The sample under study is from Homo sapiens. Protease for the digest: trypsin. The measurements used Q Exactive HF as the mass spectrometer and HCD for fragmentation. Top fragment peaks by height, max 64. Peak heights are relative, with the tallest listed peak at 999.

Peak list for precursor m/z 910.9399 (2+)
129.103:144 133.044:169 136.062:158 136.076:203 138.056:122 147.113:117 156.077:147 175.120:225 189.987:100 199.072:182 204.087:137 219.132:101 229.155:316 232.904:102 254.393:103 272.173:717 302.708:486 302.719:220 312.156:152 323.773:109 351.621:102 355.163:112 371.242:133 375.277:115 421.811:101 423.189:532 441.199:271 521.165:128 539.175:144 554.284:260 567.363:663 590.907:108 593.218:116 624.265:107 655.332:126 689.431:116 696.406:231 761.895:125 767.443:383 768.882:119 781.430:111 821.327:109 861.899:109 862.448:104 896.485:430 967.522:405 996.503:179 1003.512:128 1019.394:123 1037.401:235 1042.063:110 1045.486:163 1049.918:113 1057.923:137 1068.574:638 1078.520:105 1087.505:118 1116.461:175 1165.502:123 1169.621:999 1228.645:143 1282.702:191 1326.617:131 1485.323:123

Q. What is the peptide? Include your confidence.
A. ELS(ph)EITTAEAEPVVPR (secure, 99%)

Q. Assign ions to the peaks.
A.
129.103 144 ?
133.044 169 ?
136.062 158 ?
136.076 203 ?
138.056 122 ?
147.113 117 ?
156.077 147 ?
175.120 225 y1
189.987 100 ?
199.072 182 ?
204.087 137 ?
219.132 101 ?
229.155 316 ?
232.904 102 ?
254.393 103 ?
272.173 717 y2
302.708 486 ?
302.719 220 ?
312.156 152 b3-H3PO4
323.773 109 ?
351.621 102 ?
355.163 112 ?
371.242 133 y3
375.277 115 ?
421.811 101 ?
423.189 532 ?
441.199 271 b4-H3PO4
521.165 128 b4-H2O
539.175 144 b4
554.284 260 b5-H3PO4
567.363 663 y5
590.907 108 ?
593.218 116 ?
624.265 107 ?
655.332 126 b6-H3PO4
689.431 116 ?
696.406 231 y6
761.895 125 ?
767.443 383 y7
768.882 119 ?
781.430 111 ?
821.327 109 ?
861.899 109 ?
862.448 104 ?
896.485 430 y8
967.522 405 y9
996.503 179 ?
1003.512 128 ?
1019.394 123 ?
1037.401 235 ?
1042.063 110 ?
1045.486 163 ?
1049.918 113 ?
1057.923 137 ?
1068.574 638 y10
1078.520 105 ?
1087.505 118 ?
1116.461 175 ?
1165.502 123 ?
1169.621 999 y11
1228.645 143 ?
1282.702 191 y12
1326.617 131 ?
1485.323 123 ?

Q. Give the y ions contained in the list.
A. y1, y2, y3, y5, y6, y7, y8, y9, y10, y11 and y12.

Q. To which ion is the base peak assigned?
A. What appears at m/z 1169.621 is y11, namely the last 11 residues (TTAEAEPVVPR), charge 1+.

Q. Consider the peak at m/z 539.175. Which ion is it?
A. The ion b4 gives the peak at m/z 539.175; it corresponds to the first 4 residues (ELSE), charge 1+.